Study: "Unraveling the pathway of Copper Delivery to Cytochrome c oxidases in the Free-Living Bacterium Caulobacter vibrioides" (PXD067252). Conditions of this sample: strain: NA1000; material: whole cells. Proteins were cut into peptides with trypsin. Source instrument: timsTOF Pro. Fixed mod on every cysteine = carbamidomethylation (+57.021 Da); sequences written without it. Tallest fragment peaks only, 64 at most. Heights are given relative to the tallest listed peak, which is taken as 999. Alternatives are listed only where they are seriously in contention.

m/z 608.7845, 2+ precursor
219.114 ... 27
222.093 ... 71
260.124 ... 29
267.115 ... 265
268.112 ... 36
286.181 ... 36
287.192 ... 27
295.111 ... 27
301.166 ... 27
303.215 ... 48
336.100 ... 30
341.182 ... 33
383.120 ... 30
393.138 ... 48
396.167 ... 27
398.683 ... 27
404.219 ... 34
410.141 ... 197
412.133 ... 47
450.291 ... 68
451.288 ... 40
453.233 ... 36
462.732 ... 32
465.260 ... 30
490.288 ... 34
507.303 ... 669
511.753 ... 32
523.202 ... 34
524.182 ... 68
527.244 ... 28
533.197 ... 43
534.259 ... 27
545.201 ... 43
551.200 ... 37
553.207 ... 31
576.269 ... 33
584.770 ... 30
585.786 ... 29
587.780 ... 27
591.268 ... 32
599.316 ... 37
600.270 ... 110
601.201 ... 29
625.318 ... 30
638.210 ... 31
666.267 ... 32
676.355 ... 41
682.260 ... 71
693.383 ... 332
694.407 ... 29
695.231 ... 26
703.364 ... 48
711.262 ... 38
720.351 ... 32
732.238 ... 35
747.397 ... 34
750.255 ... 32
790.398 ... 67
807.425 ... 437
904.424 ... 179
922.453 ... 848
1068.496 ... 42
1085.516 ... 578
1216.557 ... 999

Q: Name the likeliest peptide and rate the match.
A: MYDNWGFKR
Confidence: 0.99

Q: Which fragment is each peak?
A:
1216.56,precursor
922.45,y7
507.30,y4
1085.52,y8
807.43,y6
693.38,y5
267.12,a2
410.14,b3
600.27,precursor-17^2
524.18,b4
790.40,y6-17
393.14,internal YDN
303.22,y2
1068.50,y8-17
676.36,y5-17
404.22,y6^2
750.26,b6-17
295.11,b2
534.26,y8-18^2

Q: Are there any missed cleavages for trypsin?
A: Missed cleavage count: 1; located after K8.

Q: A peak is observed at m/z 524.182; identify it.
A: The identity of the m/z 524.182 peak is b4: the first 4 residues (MYDN), charge 1+.

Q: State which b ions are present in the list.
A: b2, b3 and b4.